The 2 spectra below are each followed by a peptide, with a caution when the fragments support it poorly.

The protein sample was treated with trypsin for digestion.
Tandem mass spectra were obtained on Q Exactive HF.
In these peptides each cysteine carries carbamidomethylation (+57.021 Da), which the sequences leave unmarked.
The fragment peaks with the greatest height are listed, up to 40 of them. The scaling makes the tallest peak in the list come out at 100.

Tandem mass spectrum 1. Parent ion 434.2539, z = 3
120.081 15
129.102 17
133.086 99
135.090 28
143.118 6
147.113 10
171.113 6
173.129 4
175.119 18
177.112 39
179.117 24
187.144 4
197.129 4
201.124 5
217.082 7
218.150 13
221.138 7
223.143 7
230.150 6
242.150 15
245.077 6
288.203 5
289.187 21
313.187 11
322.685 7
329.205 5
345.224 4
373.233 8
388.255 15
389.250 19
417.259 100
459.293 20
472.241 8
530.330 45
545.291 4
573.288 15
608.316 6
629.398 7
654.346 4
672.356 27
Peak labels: 147.113 [y(1) +K], 218.150 [y(2) +A], 289.187 [y(3) +A], 388.255 [y(4) +V], 459.293 [y(5) +A], 230.150 [y(5)++], 530.330 [y(6) +A], 629.398 [y(7) +V], 201.124 [b(2) +VT], 573.288 [b(5) +KED], 672.356 [b(6) +V], 129.102 [y(1)-H2O], 654.346 [b(6)-H2O], 173.129 [a(2)], 545.291 [a(5)], 242.150 [internal-VAA], 313.187 [internal-AAVA], 472.241 [internal-KEDV]
Peptide candidates:
* VTKEDVVAAVAAK, probability 75%
Observed mass: 1299.740 Da

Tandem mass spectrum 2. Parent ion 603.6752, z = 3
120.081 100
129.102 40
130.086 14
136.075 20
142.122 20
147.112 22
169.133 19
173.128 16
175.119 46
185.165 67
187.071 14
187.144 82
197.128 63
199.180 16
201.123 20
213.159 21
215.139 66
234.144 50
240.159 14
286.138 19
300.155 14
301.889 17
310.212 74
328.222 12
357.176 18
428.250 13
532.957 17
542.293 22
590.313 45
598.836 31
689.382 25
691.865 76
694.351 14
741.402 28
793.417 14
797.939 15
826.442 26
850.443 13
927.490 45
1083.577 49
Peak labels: 147.112 [y(1) +K], 234.144 [y(2) +S], 590.313 [y(6)], 689.382 [y(7) +V], 826.442 [y(8) +H], 927.490 [y(9) +T], 1083.577 [y(11) +GV], 542.293 [y(11)++], 598.836 [y(12)++ +I], 691.865 [y(14)++ +GE], 741.402 [y(15)++ +V], 797.939 [y(16)++ +L], 215.139 [b(2) +LT], 328.222 [b(3) +L], 129.102 [y(1)-H2O], 130.086 [y(1)-NH3], 197.128 [b(2)-H2O], 310.212 [b(3)-H2O], 187.144 [a(2)], 173.128 [internal-VT-CO], 185.165 [internal-LV-CO], 187.071 [internal-GE], 201.123 [internal-VT], 213.159 [internal-LV], 286.138 [internal-VGE], 300.155 [internal-GEI], 357.176 [internal-GEIG]
Peptide candidates:
* LTLVGEIGVTHVGGLESK, probability 75%
Observed mass: 1808.004 Da